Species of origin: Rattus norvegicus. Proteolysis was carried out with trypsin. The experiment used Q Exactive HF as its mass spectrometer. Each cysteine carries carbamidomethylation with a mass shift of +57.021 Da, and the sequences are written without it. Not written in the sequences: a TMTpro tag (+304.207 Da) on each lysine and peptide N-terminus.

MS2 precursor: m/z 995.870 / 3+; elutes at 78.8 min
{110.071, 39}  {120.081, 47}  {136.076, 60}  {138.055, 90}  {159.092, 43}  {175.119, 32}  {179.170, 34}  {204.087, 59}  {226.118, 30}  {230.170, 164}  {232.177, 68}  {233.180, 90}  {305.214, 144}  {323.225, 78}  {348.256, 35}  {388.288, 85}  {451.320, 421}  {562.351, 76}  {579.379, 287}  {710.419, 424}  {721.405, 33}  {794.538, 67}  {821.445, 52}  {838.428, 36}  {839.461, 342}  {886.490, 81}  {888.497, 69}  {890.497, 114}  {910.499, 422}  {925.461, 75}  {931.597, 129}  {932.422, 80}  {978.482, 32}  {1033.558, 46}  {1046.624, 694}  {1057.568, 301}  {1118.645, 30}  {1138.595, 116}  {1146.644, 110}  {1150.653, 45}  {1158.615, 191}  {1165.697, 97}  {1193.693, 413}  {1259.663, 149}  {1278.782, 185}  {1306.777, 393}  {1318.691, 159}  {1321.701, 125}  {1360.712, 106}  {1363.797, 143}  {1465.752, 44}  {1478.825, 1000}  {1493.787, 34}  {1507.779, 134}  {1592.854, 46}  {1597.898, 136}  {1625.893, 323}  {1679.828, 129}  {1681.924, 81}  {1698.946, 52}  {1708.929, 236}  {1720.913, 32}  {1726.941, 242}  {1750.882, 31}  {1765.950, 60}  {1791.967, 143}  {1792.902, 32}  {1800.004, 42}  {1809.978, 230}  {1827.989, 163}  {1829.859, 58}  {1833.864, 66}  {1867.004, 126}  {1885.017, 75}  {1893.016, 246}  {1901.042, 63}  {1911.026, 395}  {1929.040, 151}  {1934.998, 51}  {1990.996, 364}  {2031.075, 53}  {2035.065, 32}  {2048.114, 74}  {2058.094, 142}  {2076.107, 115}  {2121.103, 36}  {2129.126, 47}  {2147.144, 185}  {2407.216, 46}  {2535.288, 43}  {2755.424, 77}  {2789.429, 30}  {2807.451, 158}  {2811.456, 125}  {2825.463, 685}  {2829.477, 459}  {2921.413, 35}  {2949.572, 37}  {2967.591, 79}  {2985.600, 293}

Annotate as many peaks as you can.
y1 at 451.320, y2 at 579.379, y3 at 710.419, y4 at 839.461, y5 at 910.499, y6 at 1057.568, y7 at 1158.615, y8 at 1259.663, y9 at 1360.712, y10 at 1507.779, y12 at 1679.828, y13 at 1792.902, b2 at 794.538, b3 at 931.597, b4 at 1046.624, b5 at 1193.693, b6 at 1306.777, b7 at 1363.797, b8 at 1478.825, b9 at 1625.893, b10 at 1726.941, b11 at 1827.989, b12 at 1929.040, b13 at 2076.107, b14 at 2147.144, b15++ at 1138.595, b16 at 2407.216, b17 at 2535.288, y2-NH3 at 562.351, y4-H2O at 821.445, b10-H2O at 1708.929, b11-H2O at 1809.978, b12-H2O at 1911.026, b13-H2O at 2058.094, b14-H2O at 2129.126, a5 at 1165.697, a6 at 1278.782, a9 at 1597.898, a10 at 1698.946, a11 at 1800.004, a12 at 1901.042, a13 at 2048.114, prec at 2985.600, immonium H at 110.071, immonium F at 120.081, tag ion at 305.214

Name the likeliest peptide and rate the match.
GKHDFIGDFTTTFAEMQK 0.99

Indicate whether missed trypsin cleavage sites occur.
The peptide has 1, after K2.

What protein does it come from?
Copine-7 (Cpne7, H1UBN0), residues 235 to 252.

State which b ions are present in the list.
b2, b3, b4, b5, b6, b7, b8, b9, b10, b11, b12, b13, b14, b15, b16 and b17.

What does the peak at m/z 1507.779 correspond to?
The signal at m/z 1507.779 is annotated y10: the last 10 residues (FTTTFAEMQK), charge 1+.